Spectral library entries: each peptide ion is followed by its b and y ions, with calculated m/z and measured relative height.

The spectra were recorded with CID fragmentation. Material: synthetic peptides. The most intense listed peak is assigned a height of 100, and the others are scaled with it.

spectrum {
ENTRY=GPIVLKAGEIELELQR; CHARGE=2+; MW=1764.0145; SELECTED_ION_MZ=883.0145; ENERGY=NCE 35
    (268.17,2.00) "b3"
    (303.18,2.00) "y2"
    (367.23,6.00) "b4"
    (416.26,9.00) "y3"
    (480.32,23.00) "b5"
    (545.30,9.00) "y4"
    (608.41,9.00) "b6"
    (610.87,1.00) "b12++"
    (643.36,10.00) "y11++"
    (658.39,16.00) "y5"
    (679.45,37.99) "b7"
    (699.90,17.00) "y12++"
    (736.47,10.00) "b8"
    (749.44,15.00) "y13++"
    (787.43,20.00) "y6"
    (805.98,2.00) "y14++"
    (854.50,2.00) "y15++"
    (865.51,29.00) "b9"
    (900.51,23.00) "y7"
    (978.60,12.00) "b10"
    (1029.56,16.00) "y8"
    (1086.58,89.99) "y9"
    (1107.64,10.00) "b11"
    (1157.62,100.00) "y10"
    (1220.72,9.00) "b12"
    (1285.71,39.99) "y11"
    (1349.77,8.00) "b13"
    (1398.80,16.00) "y12"
    (1462.85,2.00) "b14"
    (1497.86,4.00) "y13"
    (1590.91,5.00) "b15"
}

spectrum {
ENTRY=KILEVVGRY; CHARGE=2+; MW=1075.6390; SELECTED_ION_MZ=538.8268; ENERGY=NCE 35
    (182.08,2.00) "y1"
    (242.19,9.00) "b2"
    (242.66,2.00) "b4++"
    (338.18,5.00) "y2"
    (341.73,2.00) "b6++"
    (355.27,7.00) "b3"
    (395.20,18.99) "y3"
    (448.29,24.00) "b8++"
    (484.31,7.00) "b4"
    (494.27,32.01) "y4"
    (583.38,9.00) "b5"
    (593.34,33.01) "y5"
    (682.45,9.00) "b6"
    (722.38,36.01) "y6"
    (739.47,1.00) "b7"
    (835.47,100.00) "y7"
    (948.55,47.00) "y8"
}

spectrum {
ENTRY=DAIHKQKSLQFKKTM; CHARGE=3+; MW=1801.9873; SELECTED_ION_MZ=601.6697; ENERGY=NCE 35
    (187.07,3.00) "b2"
    (190.10,6.00) "y3++"
    (251.11,13.00) "y2"
    (300.16,3.00) "b3"
    (379.20,11.00) "y3"
    (391.72,5.00) "y6++"
    (411.24,15.00) "b7++"
    (437.21,28.00) "b4"
    (448.26,5.00) "y7++"
    (454.75,6.00) "b8++"
    (491.77,9.00) "y8++"
    (507.30,10.00) "y4"
    (511.29,20.00) "b9++"
    (555.82,7.00) "y9++"
    (565.31,16.00) "b5"
    (575.32,21.00) "b10++"
    (619.85,13.00) "y10++"
    (648.86,10.00) "b11++"
    (654.36,17.00) "y5"
    (683.90,33.01) "y11++"
    (693.37,9.00) "b6"
    (712.90,56.98) "b12++"
    (752.43,99.02) "y12++"
    (776.95,100.00) "b13++"
    (782.42,12.00) "y6"
    (808.97,18.99) "y13++"
    (821.46,9.00) "b7"
    (827.48,24.00) "b14++"
    (844.49,2.00) "y14++"
    (895.51,6.00) "y7"
    (908.49,2.00) "b8"
    (982.54,7.00) "y8"
    (1021.58,3.00) "b9"
    (1110.63,2.00) "y9"
    (1149.64,3.00) "b10"
    (1238.69,1.00) "y10"
    (1296.71,1.00) "b11"
}

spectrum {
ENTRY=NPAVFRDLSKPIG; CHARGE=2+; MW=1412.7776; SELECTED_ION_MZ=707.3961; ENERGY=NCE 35
    (212.10,2.00) "b2"
    (283.14,6.00) "b3"
    (286.18,30.00) "y3"
    (365.21,2.00) "y7++"
    (382.21,4.00) "b4"
    (414.27,5.00) "y4"
    (501.30,4.00) "y5"
    (529.28,1.00) "b5"
    (564.81,3.00) "b10++"
    (566.33,1.00) "y10++"
    (601.85,5.00) "y11++"
    (613.34,17.00) "b11++"
    (614.39,11.00) "y6"
    (650.37,7.00) "y12++"
    (669.88,13.00) "b12++"
    (685.38,5.00) "b6"
    (729.41,2.00) "y7"
    (800.40,15.00) "b7"
    (885.52,5.00) "y8"
    (913.49,17.00) "b8"
    (1000.52,18.99) "b9"
    (1032.58,12.00) "y9"
    (1128.62,100.00) "b10"
    (1131.65,7.00) "y10"
    (1202.69,2.00) "y11"
}